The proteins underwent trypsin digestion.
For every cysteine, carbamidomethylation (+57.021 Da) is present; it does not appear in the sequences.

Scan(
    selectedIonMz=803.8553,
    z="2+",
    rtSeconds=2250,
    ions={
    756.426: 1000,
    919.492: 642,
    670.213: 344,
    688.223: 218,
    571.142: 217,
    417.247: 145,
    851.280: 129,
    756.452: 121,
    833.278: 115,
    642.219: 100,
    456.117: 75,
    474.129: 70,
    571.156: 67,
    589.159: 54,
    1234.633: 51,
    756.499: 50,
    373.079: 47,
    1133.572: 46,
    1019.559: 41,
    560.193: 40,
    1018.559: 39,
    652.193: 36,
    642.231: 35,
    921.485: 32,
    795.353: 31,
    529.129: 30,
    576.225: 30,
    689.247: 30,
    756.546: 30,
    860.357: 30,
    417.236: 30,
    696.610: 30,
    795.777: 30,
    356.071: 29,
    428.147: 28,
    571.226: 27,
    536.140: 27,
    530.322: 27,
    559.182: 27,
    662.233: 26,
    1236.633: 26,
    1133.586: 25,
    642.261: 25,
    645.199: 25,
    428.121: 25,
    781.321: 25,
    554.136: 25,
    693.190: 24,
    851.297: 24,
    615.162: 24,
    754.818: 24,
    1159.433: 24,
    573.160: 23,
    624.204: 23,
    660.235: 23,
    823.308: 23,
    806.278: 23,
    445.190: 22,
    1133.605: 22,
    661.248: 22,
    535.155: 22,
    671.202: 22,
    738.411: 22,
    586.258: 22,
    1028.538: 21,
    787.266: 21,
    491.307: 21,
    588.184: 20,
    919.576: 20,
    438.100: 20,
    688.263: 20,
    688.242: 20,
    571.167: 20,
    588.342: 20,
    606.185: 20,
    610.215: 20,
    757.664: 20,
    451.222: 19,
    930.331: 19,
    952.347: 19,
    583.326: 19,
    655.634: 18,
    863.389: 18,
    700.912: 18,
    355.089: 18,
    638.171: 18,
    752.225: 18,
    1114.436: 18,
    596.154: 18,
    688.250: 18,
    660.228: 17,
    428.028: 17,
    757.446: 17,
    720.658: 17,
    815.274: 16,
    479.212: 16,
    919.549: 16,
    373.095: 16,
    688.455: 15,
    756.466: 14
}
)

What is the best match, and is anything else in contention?
#1 EY(+79.97)TDVYPEIIER	99%

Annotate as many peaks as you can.
756.426 is y(6), 919.492 is y(7), 670.213 is b(5)-H2O, 688.223 is b(5), 571.142 is b(4)-H2O, 417.247 is y(3), 851.280 is b(6), 833.278 is b(6)-H2O, 456.117 is b(3)-H2O, 474.129 is b(3), 589.159 is b(4), 1234.633 is y(10), 373.079 is b(2), 1019.559 is y(8)+i, 1018.559 is y(8), 559.182 is internal Y(+79.97)TDV, 1133.586 is y(9), 738.411 is y(6)-H2O, 930.331 is b(7)-H2O, 660.228 is a(5), 479.212 is internal TDVY